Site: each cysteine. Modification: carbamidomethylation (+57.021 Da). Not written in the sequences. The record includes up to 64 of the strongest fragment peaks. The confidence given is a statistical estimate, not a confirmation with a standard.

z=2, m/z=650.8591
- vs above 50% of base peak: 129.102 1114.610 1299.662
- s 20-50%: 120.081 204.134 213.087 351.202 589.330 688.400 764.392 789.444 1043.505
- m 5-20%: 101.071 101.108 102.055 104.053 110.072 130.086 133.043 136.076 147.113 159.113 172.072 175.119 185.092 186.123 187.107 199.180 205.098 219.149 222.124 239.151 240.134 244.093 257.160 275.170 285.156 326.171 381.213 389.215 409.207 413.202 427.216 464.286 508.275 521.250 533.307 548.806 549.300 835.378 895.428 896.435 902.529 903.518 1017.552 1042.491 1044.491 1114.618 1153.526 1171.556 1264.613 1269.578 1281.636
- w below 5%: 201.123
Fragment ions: 1114.610 is y11, 789.444 is y8, 589.330 is y6, 688.400 is y7, 326.171 is int. PDL, 187.107 is b2, 159.113 is a2, 902.529 is y9, 1017.552 is y10, 389.215 is y4, 427.216 is int. PDLT, 549.300 is y11-NH3^2+, 548.806 is y11-H2O^2+, 257.160 is y3-H2O, 101.108 is imm(K), 275.170 is y3, 413.202 is int. SPDL, 201.123 is y2-NH3
Proposed sequence: VSPDLTVTVNGKA
Probability correct: 99%
Other candidates: none found
Precursor mass error: +0.2 ppm | Bonds covered: 8 of 12 | Measured neutral mass: 1299.704 Da | Stretches of unproven order: V1-S2, T8-V9, G11-A13

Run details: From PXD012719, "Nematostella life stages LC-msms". Source organism: Nematostella vectensis. Digest: trypsin. What were the spectra measured on? Q Exactive. Peaks come from MaxQuant's processed lists, in which most multiply charged fragments are given as 1+.